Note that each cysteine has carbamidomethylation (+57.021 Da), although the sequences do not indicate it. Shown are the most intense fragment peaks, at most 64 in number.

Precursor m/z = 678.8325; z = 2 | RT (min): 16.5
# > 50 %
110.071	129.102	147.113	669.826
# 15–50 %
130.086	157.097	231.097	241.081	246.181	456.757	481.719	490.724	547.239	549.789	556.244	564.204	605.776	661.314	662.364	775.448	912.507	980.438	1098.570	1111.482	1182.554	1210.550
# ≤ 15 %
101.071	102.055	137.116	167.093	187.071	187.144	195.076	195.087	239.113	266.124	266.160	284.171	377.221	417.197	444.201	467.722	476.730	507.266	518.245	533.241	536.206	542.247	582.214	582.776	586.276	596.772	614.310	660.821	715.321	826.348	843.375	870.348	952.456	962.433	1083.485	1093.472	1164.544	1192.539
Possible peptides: {"EEGEHIREMVK": 0.99}
Precursor error: +0.1 ppm | Bonds covered: 8 of 10 | Source protein: Nuclear pore complex protein Nup88 (NUP88, Q99567) | Observed mass: 1355.650 Da | Order not shown by the fragments: G3-E4, R7-E8
Peak annotations:
147.113 → y1
246.181 → y2
377.221 → y3
662.364 → y5
775.448 → y6
912.507 → y7
456.757 → y7++
1098.570 → y9
549.789 → y9++
614.310 → y10++
582.214 → b5
980.438 → b8
490.724 → b8++
1111.482 → b9
556.244 → b9++
1210.550 → b10
605.776 → b10++
129.102 → y1-H2O
130.086 → y1-NH3
241.081 → b2-H2O
564.204 → b5-H2O
417.197 → b7-H2O++
962.433 → b8-H2O
481.719 → b8-H2O++
1093.472 → b9-H2O
547.239 → b9-H2O++
1192.539 → b10-H2O
596.772 → b10-H2O++
102.055 → a1
231.097 → a2
1083.485 → a9
1182.554 → a10
669.826 → parent-H2O++
187.071 → int. EG
110.071 → H immonium

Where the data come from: The sample was sourced from Homo sapiens. Sample details: strain: HEK293; material: cells; extract: total proteome; method: SILAC labelling; fraction: 07. Proteins were cut into peptides with trypsin. Fragmentation type: HCD.